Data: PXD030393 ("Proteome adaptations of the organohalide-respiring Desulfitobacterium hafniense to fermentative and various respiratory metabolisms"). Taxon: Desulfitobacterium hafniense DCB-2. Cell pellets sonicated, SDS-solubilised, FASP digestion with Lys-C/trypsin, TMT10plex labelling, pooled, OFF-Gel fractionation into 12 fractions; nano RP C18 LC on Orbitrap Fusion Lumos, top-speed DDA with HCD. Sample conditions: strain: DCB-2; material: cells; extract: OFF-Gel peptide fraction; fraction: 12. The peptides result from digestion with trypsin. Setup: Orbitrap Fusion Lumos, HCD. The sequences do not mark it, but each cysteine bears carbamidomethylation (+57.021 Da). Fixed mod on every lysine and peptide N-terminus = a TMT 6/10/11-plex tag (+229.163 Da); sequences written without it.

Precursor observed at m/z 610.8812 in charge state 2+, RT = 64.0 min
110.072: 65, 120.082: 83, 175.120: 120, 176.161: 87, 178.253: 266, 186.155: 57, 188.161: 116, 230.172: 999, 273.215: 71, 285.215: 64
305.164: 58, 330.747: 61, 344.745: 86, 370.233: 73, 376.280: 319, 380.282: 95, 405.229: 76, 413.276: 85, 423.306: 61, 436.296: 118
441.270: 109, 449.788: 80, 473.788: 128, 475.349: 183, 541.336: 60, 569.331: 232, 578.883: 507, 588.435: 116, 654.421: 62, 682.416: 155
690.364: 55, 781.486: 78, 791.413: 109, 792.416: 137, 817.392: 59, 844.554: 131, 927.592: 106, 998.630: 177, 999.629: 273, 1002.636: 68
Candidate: M[Oxidation]GAQLVK (confidence 70%); anything else (confidence 30%)
Observed mass: 1219.748 Da
Peak labels:
230.172,intact tag
376.280,y1
475.349,y2
588.435,y3
844.554,y6